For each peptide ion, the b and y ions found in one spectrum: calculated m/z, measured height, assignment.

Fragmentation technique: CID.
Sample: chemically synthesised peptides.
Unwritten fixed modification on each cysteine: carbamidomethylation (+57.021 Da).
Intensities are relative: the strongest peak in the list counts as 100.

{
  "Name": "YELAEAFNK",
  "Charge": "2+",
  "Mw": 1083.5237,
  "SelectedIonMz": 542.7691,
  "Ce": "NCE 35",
  "productMz": [261.1557, 293.1132, 396.7162, 406.1973, 408.2242, 477.2344, 479.2613, 606.2770, 608.3038, 677.3141, 679.3409, 792.4250, 824.3825, 921.4677, 938.4254],
  "intensity": [3, 51, 3, 16, 6, 8, 13, 6, 21, 5, 39, 100, 4, 5, 2],
  "assignment": ["y2", "b2", "y7++", "b3", "y3", "b4", "y4", "b5", "y5", "b6", "y6", "y7", "b7", "y8", "b8"]
}

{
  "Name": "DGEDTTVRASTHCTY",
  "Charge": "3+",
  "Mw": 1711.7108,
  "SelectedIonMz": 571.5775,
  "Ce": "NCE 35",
  "productMz": [173.0557, 182.0812, 283.1288, 302.0983, 417.1252, 420.1713, 437.6987, 443.1595, 473.2173, 498.2218, 516.7333, 518.1729, 547.7560, 580.2184, 598.2798, 619.2206, 635.7866, 648.8037, 681.2661, 706.3171, 715.8019, 718.2890, 766.3257, 768.2981, 770.8384, 799.3492, 839.3352],
  "intensity": [4, 4, 1, 12, 7, 4, 3, 3, 2, 15, 2, 6, 29, 2, 24, 1, 3, 50, 5, 100, 4, 1, 33, 4, 55, 6, 5],
  "assignment": ["b2", "y1", "y2", "b3", "b4", "y7++", "b8++", "y3", "b9++", "y8++", "b10++", "b5", "y9++", "y4", "y10++", "b6", "b12++", "y11++", "y5", "y12++", "b13++", "b7", "b14++", "y6", "y13++", "y14++", "y7"]
}

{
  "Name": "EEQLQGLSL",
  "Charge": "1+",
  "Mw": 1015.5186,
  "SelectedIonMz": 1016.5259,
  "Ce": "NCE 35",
  "productMz": [387.1510, 500.2351, 517.2980, 628.2937, 630.3821, 685.3151, 758.4407, 798.3992, 885.4312],
  "intensity": [4, 5, 11, 14, 7, 10, 7, 100, 56],
  "assignment": ["b3", "b4", "y5", "b5", "y6", "b6", "y7", "b7", "b8"]
}

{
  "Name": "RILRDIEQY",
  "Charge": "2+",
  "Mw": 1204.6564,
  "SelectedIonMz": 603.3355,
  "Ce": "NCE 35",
  "productMz": [182.0812, 270.1924, 310.1397, 327.7059, 383.2765, 384.2480, 439.1823, 448.7693, 512.7985, 525.2849, 539.3776, 552.2664, 654.4045, 667.2933, 767.4886, 896.5312, 936.4785, 1024.5898, 1049.5626],
  "intensity": [15, 8, 25, 64, 7, 7, 7, 77, 100, 3, 34, 10, 21, 36, 8, 23, 7, 13, 11],
  "assignment": ["y1", "b2", "y2", "b5++", "b3", "b6++", "y3", "b7++", "b8++", "y8++", "b4", "y4", "b5", "y5", "b6", "b7", "y7", "b8", "y8"]
}

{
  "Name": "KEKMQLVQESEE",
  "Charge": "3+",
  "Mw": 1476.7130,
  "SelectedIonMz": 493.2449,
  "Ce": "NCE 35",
  "productMz": [148.0604, 259.1438, 277.1030, 364.1351, 429.2493, 557.7999, 601.3159, 665.8372],
  "intensity": [10, 9, 4, 2, 6, 30, 26, 100],
  "assignment": ["y1", "b4++", "y2", "y3", "b7++", "b9++", "b10++", "b11++"]
}

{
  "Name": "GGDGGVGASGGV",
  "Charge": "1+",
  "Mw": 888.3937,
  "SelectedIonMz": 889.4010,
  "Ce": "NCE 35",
  "productMz": [319.1612, 390.1983, 443.1885, 447.2198, 500.2100, 546.2882, 571.2471, 603.3097, 658.2791, 660.3311, 715.3005, 772.3220, 775.3581, 832.3795],
  "intensity": [10, 7, 5, 100, 15, 46, 64, 38, 84, 82, 77, 93, 10, 11],
  "assignment": ["y4", "y5", "b6", "y6", "b7", "y7", "b8", "y8", "b9", "y9", "b10", "b11", "y10", "y11"]
}

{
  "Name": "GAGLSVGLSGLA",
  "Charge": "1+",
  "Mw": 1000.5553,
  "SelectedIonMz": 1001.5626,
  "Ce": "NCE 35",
  "productMz": [460.2766, 485.2718, 517.2980, 542.2933, 616.3665, 655.3774, 703.3985, 742.4094, 799.4308, 816.4825, 873.5040, 912.5149, 944.5411],
  "intensity": [4, 4, 19, 4, 19, 21, 23, 30, 26, 11, 13, 100, 4],
  "assignment": ["y5", "b6", "y6", "b7", "y7", "b8", "y8", "b9", "b10", "y9", "y10", "b11", "y11"]
}

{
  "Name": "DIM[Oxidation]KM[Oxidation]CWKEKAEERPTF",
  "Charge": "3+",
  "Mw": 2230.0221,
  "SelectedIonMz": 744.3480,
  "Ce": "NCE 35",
  "productMz": [489.2562, 520.2878, 617.8250, 627.7694, 649.3304, 691.8169, 710.8646, 727.3354, 778.3730, 790.8799, 791.8568, 849.4101, 864.3976, 928.4451, 934.4286, 977.5051, 1001.9628, 1106.5476],
  "intensity": [20, 20, 20, 20, 50, 50, 10, 40, 40, 30, 30, 100, 60, 50, 20, 30, 30, 20],
  "assignment": ["y8++", "y4", "y10++", "b9++", "y5", "b10++", "y11++", "b11++", "y6", "y12++", "b12++", "y7", "y13++", "y14++", "b14++", "y8", "y15++", "y9"]
}

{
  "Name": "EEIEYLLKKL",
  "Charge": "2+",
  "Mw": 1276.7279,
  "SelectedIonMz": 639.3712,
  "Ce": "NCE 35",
  "productMz": [259.0925, 260.1969, 307.7336, 372.1765, 388.2918, 453.7866, 501.2191, 509.7764, 510.3286, 573.8239, 574.8499, 614.4600, 664.2825, 777.3665, 890.4506, 906.5659, 1018.5455, 1019.6500, 1146.6405],
  "intensity": [20, 47, 2, 8, 40, 11, 49, 2, 78, 80, 23, 39, 10, 100, 34, 54, 10, 34, 7],
  "assignment": ["b2", "y2", "y5++", "b3", "y3", "y7++", "b4", "b8++", "y8++", "b9++", "y9++", "y5", "b5", "b6", "b7", "y7", "b8", "y8", "b9"]
}